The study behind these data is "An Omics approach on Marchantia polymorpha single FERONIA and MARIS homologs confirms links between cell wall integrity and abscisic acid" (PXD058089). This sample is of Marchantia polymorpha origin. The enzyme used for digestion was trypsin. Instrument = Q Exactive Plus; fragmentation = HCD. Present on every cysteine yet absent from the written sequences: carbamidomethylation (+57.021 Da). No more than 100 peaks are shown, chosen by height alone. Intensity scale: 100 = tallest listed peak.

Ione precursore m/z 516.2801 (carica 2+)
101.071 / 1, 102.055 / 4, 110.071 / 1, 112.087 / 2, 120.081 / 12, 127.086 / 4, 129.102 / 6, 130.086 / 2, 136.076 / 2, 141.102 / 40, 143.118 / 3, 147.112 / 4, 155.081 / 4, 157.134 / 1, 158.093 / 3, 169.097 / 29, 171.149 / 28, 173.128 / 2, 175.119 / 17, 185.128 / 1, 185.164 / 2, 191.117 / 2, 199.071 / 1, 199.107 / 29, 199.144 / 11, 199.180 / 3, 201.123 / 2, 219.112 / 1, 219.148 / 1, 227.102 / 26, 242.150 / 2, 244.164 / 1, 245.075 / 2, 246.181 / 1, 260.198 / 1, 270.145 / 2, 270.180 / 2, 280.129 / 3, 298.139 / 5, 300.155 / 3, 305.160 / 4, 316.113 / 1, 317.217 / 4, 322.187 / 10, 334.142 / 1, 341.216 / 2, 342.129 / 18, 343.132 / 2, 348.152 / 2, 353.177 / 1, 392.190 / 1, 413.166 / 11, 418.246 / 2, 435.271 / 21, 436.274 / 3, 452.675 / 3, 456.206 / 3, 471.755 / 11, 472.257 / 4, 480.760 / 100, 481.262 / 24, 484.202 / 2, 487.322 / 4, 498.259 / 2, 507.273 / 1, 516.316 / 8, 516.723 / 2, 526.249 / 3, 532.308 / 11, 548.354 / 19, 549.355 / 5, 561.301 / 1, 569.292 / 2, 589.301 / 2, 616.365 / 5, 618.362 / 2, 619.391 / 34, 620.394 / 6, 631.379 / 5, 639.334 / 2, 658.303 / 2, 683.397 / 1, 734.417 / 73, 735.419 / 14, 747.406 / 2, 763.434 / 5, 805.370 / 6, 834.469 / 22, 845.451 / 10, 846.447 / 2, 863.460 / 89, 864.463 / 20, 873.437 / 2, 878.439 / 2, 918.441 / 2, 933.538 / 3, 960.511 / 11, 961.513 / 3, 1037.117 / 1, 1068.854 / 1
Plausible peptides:
- APEDALLFR, probability 99%
Modified residues: none | Calculated mass: 1030.5447 Da | Precursor error: +0.9 ppm | Share of listed intensity explained: 78% | Bond coverage: 8 of 8 | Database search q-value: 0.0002 | Protein: Peroxin-7 (AXG93_2818s1050, A0A176VX79) | Taxon: Marchantia polymorpha | Precursor neutral mass: 1030.546 Da | Order not shown by the fragments: none
Marked peaks:
y1+ 175.119
y2+ 322.187
y3+ 435.271
y4+ 548.354
y5+ 619.391
y6+ 734.417
y7+ 863.460
y8+ 960.511
y8++ 480.760
b2+ 169.097
b3+ 298.139
b4+ 413.166
b5+ 484.202
y1-NH3+ 158.093
y2-NH3+ 305.160
y3-NH3+ 418.246
y7-H2O+ 845.451
y8-H2O++ 471.755
b3-H2O+ 280.129
a2+ 141.102
a3+ 270.145
a5+ 456.206
parent-H2O++ 507.273
internal-AL-CO 157.134
internal-AL 185.128
internal-PE-CO 199.107
internal-PE 227.102
internal-ED 245.075
internal-DAL 300.155
internal-EDA 316.113
internal-PED 342.129
internal-PEDAL 526.249
internal-PEDALL 639.334
E immonium 102.055
R-NH3 immonium 112.087
F immonium 120.081
internal-PED isotope 343.132
y3+ isotope 436.274
y8-H2O++ isotope 472.257
y8++ isotope 481.262
y4+ isotope 549.355
y5+ isotope 620.394
y6+ isotope 735.419
y7-H2O+ isotope 846.447
y7+ isotope 864.463
y8+ isotope 961.513